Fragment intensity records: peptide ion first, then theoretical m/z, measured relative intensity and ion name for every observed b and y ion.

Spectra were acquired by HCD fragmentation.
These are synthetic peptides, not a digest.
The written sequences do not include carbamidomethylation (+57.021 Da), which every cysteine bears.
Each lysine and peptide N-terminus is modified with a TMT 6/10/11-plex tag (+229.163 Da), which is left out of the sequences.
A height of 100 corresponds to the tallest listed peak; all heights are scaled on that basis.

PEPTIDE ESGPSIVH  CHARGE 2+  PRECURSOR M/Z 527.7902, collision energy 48
156.0768 100 y1+
255.1452 6 y2+
359.2128 22 b1+
446.2448 17 b2+
503.2663 44 b3+
600.3190 9 b4+
687.3511 44 b5+
800.4351 2 b6+

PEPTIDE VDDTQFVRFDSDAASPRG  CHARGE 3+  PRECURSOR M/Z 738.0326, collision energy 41
232.1404 5 y2+
329.1932 27 y3+
329.2386 27 b1+
416.2252 10 y4+
444.2656 29 b2+
487.2623 5 y5+
558.2994 100 y6+
559.2925 78 b3+
595.8220 7 b8++
660.3402 24 b4+
673.3264 9 y7+
726.8697 16 b10++
760.3584 43 y8+
770.3857 5 b11++
788.3987 45 b5+
827.4026 20 y15++
827.8992 57 b12++
863.4177 12 b13++
875.3854 14 y9+
884.9161 15 y16++
898.9363 6 b14++
935.4672 18 b6+
942.4523 7 b15++
1022.4537 13 y10+
1034.5356 7 b7+

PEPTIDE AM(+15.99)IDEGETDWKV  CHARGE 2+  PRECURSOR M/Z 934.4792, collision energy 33
301.2073 33 b1+
448.2427 13 b2+
475.3441 20 y2+
561.3268 7 b3+
661.4235 100 y3+
676.3537 20 b4+
776.4504 13 y4+
805.3963 7 b5+
875.9398 20 b11++
877.4981 13 y5+
1063.5621 20 y7+
1192.6047 27 y8+
1207.5350 27 b9+
1307.6317 13 y9+

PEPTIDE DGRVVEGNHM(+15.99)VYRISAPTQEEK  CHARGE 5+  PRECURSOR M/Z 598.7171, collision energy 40
253.1628 1 y2++
279.6635 16 b3++
329.1977 3 b4++
345.1971 32 b1+
376.2757 100 y1+
378.7319 4 b5++
398.5457 14 b9+++
402.2186 6 b2+
443.2532 14 b6++
447.5575 7 b10+++
471.7639 9 b7++
480.5803 3 b11+++
505.3183 52 y2+
528.7854 75 b8++
550.6402 1 y12+++
558.3197 3 b3+
586.9684 4 b13+++
597.3149 29 b9++
616.3402 13 y9++
624.6631 2 b14+++
634.3609 37 y3+
645.3383 2 y14+++
653.6738 5 b15+++
670.8326 3 b10++
762.4195 7 y4+
778.3967 3 y18+++
825.4567 2 y12++
863.4672 2 y5+
885.4991 2 b6+
942.5206 3 b7+
1056.5636 6 b8+

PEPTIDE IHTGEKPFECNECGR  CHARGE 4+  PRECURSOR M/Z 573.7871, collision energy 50
175.1190 25 y1+
232.1404 18 y2+
240.6602 37 b2++
291.1841 13 b3++
319.6948 17 b4++
343.2543 100 b1+
375.5658 5 b6+++
384.2161 8 b5++
392.1711 27 y3+
480.3132 42 b2+
521.2137 12 y4+
562.8450 8 b6++
581.3608 5 b3+
635.2566 12 y5+
638.3823 6 b4+
749.4269 3 b9++
767.4249 11 b5+
795.2872 11 y6+
924.3298 5 y7+
1071.3982 4 y8+
1168.4510 2 y9+

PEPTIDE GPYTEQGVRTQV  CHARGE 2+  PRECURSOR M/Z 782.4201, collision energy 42
118.0863 2 y1+
246.1448 7 y2+
287.1917 100 b1+
347.1925 8 y3+
384.2444 9 b2+
503.2936 12 y4+
547.3077 45 b3+
602.3621 4 y5+
609.3275 15 b9++
639.3279 2 y11++
648.3555 40 b4+
659.3835 17 y6+
659.8513 3 b10++
723.8806 6 b11++
777.3980 48 b5+
787.4421 32 y7+
905.4566 22 b6+
916.4847 13 y8+
962.4781 39 b7+
1017.5323 13 y9+
1061.5465 13 b8+
1180.5957 9 y10+
1277.6484 15 y11+

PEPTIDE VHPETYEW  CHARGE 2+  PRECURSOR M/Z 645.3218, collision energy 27
205.0972 14 y1+
329.2386 8 b1+
334.1397 9 y2+
346.7001 12 b4++
397.2239 41 b5++
466.2975 72 b2+
478.7556 27 b6++
497.2031 4 y3+
543.2769 100 b7++
692.3929 29 b4+
793.4406 21 b5+
824.3461 16 y6+
956.5039 23 b6+
1085.5465 24 b7+

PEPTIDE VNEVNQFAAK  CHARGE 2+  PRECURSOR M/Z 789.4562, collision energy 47
329.2386 59 b1+
376.2757 42 y1+
443.2816 70 b2+
447.3128 32 y2+
518.3500 24 y3+
572.3242 100 b3+
665.4184 11 y4+
671.3926 27 b4+
785.4355 27 b5+
907.5199 4 y6+
913.4941 10 b6+
1060.5625 6 b7+

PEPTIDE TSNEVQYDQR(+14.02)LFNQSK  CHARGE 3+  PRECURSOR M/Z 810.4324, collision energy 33
331.2179 6 b1+
376.2757 6 y1+
418.2499 3 b2+
463.3078 6 y2+
532.2928 2 b3+
591.3663 4 y3+
632.3722 100 y8++
661.3354 10 b4+
689.8857 1 y9++
705.4092 7 y4+
732.8677 2 b10++
760.4039 7 b5+
771.4173 1 y10++
789.4097 3 b11++
835.4466 4 y11++
852.4777 5 y5+
884.9808 3 y12++
888.4624 6 b6+
965.5618 4 y6+
1006.5236 2 y14++
1050.0396 2 y15++
1051.5258 4 b7+
1166.5527 30 b8+

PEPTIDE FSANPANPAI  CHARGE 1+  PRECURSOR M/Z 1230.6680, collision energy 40
203.1390 2 y2+
300.1918 9 y3+
377.2386 51 b1+
464.2707 76 b2+
535.3077 55 b3+
649.3507 100 b4+
746.4034 17 b5+
817.4406 8 b6+
931.4835 5 b7+